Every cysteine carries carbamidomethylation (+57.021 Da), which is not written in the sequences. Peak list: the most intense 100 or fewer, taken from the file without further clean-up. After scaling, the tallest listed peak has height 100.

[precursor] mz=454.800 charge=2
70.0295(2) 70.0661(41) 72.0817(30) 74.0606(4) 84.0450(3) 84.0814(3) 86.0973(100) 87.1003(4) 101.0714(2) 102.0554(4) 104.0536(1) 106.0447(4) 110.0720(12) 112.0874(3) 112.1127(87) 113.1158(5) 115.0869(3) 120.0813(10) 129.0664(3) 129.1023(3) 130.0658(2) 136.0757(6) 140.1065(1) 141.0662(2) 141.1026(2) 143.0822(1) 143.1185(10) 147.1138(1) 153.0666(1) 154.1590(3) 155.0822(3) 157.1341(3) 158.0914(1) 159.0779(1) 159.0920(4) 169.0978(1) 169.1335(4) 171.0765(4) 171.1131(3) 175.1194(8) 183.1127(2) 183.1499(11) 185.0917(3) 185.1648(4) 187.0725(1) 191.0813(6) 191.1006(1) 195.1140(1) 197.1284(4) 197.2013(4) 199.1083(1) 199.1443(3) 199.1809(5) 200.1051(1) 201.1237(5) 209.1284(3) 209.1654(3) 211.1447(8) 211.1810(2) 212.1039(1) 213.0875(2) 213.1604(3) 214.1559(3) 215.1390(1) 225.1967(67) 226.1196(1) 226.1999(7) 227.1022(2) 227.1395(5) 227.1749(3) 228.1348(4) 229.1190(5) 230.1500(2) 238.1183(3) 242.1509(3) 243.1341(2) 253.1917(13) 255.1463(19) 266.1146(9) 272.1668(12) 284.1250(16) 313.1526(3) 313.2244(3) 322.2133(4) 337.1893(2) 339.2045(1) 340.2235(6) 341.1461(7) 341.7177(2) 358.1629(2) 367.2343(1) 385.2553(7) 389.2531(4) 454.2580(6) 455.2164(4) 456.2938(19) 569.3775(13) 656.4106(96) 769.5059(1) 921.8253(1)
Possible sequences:
1) (+26.02)-LLSLALPR [0.85]
2) anything else [0.15]
Modifications: an acetaldehyde adduct on the N-terminus; Share of listed intensity explained: 62%; Protein match: Large ribosomal subunit protein uL5 (rplE, A0ABY3Z5W5); Protein's organism: Streptomyces rimosus; Observed mass: 907.585 Da
Assigned peaks: 70.0661: immonium P, 86.0973: immonium L/I, 87.1003: immonium L/I 13C, 112.0874: immonium R-NH3, 112.1127: a1, 113.1158: a1 13C, 140.1065: b1, 158.0914: y1-NH3, 175.1194: y1, 183.1127: int. LS-H2O, 183.1499: int. LP-CO, 201.1237: int. LS, 211.1447: int. LP, 225.1967: a2, 226.1999: a2 13C, 253.1917: b2, 255.1463: y2-NH3, 322.2133: b3-H2O, 340.2235: b3, 385.2553: y3, 569.3775: y5, 656.4106: y6

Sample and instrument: Material from Streptomyces rimosus subsp. rimosus was analysed. Recorded for this sample: material: cells. Proteins were cut into peptides with trypsin. Which instrument? Q Exactive HF. Charge deconvolution was applied to those fragments whose charge was readable.